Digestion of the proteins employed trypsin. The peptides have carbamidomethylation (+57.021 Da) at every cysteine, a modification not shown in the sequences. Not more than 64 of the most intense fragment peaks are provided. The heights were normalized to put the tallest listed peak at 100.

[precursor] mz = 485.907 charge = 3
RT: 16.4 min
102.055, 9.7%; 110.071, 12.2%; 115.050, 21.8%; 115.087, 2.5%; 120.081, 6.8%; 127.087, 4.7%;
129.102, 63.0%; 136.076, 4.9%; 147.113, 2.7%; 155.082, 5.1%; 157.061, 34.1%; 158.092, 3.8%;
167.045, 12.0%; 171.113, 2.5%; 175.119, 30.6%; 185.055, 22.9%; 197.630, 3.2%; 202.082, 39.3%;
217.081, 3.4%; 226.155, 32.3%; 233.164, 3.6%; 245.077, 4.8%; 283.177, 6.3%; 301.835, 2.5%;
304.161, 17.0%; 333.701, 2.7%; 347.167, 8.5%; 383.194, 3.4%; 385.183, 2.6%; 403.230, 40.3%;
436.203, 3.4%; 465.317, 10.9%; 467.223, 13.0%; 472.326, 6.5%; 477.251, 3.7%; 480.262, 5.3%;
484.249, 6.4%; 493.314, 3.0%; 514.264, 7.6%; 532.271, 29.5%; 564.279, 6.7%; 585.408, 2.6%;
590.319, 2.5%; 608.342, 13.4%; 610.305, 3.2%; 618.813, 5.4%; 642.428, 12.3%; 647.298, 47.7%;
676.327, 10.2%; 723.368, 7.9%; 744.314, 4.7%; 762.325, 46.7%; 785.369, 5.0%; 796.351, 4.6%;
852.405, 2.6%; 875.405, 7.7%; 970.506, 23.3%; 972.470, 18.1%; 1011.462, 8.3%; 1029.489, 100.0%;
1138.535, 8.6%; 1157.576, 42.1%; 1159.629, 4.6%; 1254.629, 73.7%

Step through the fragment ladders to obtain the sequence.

Precursor m/z = 485.907, charge = 3+, neutral mass = 1454.699 Da.

Take water plus a proton (19.018) as the start and read the y series from the C-terminus:
y1 175.119: +156.101 = R
y2 304.161: +129.042 = E
y3 403.230: +99.069 = V
y4 532.271: +129.041 = E
y5 647.298: +115.027 = D
y6 762.325: +115.027 = D
y7 875.405: +113.080 = L/I
y8 972.470: +97.065 = P
y9 1029.489: +57.019 = G
y10 1157.576: +128.087 = K
y11 1254.629: +97.053 = P
The gap from the last y ion to the whole peptide (MH+) is 201.08, which corresponds to a gap that fits N + S (order open)

b ions in order from the N-terminus, measured from a proton (1.007):
b2 202.082: +201.075 = a gap that fits N + S (order open)
b ion 484.249: +282.167 = a gap (residues unknown)

These singly charged ions give only part of the sequence: <201.075>PKGPLDDEVER. Any L could be I.

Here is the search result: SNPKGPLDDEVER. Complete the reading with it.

The gap of 201.075 is SN, calculated 201.075.
The whole peptide comes to 1454.700 Da, against 1454.699 measured.

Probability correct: 99%
Annotation:
ion	m/z
y1+	175.119
y2+	304.161
y3+	403.230
y4+	532.271
y5+	647.298
y6+	762.325
y7+	875.405
y8+	972.470
y9+	1029.489
y10+	1157.576
y11+	1254.629
b2+	202.082
b5+	484.249
y1-NH3+	158.092
y4-H2O+	514.264
y6-H2O+	744.314
y9-H2O+	1011.462
y11-H2O++	618.813
y12-NH3++	676.327
b2-NH3+	185.055
b5-NH3+	467.223
b6-NH3+	564.279
internal GP-CO	127.087
internal GP	155.082
internal DE-CO	217.081
internal PK	226.155
internal DE	245.077
internal PKG	283.177
internal GPLD	383.194
internal PKGPL	493.314
internal PKGPLD	608.342
immonium E	102.055